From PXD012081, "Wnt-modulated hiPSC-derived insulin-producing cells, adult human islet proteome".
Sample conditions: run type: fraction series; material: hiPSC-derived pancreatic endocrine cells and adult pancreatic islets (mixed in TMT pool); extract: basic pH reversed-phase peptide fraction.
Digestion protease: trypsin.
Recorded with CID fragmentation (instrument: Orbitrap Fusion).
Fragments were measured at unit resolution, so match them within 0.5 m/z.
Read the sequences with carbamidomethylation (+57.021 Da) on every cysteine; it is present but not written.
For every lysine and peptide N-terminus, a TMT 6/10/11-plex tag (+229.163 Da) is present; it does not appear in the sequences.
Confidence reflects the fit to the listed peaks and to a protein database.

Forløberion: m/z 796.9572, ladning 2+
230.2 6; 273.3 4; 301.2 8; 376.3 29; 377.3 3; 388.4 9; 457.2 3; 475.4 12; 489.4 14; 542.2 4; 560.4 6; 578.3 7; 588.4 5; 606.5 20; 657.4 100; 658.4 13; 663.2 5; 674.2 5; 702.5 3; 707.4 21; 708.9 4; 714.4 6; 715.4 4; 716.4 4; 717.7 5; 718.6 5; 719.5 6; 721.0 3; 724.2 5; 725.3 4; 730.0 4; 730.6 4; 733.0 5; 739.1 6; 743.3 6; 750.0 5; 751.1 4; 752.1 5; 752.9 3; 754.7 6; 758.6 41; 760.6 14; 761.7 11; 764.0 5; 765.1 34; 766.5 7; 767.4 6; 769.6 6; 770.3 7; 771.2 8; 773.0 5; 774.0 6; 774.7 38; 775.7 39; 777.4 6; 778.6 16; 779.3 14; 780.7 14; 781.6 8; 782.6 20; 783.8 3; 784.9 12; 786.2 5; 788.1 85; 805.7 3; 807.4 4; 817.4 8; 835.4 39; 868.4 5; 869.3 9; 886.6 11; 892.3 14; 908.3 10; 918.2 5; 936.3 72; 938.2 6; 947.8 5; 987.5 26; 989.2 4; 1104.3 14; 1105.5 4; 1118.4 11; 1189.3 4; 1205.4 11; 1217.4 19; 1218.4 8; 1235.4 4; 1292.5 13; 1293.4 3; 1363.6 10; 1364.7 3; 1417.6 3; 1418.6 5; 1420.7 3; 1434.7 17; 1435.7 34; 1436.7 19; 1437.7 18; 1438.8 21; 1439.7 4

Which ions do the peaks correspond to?
y1 +K = 376.3; y2 +L = 489.4; y3 +A = 560.4; y4 +P = 657.4; y5 +T = 758.6; y6 +Q = 886.6; y7 +T = 987.5; y10 +SSM = 1292.5; b1 +A = 301.2; b2 +S = 388.4; b3 +S = 475.4; b4 +M = 606.5; b5 +T = 707.4; b6 +Q = 835.4; b7 +T = 936.3; b3-18 = 457.2; b4-18 = 588.4; b6-18 = 817.4; a1 = 273.3; a4 = 578.3; p-18(2+) = 788.1; y1 13C = 377.3; y4 13C = 658.4; y10 13C = 1293.4

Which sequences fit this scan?
ASSMTQTPALK, 99%

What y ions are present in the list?
y1, y2, y3, y4, y5, y6, y7 and y10.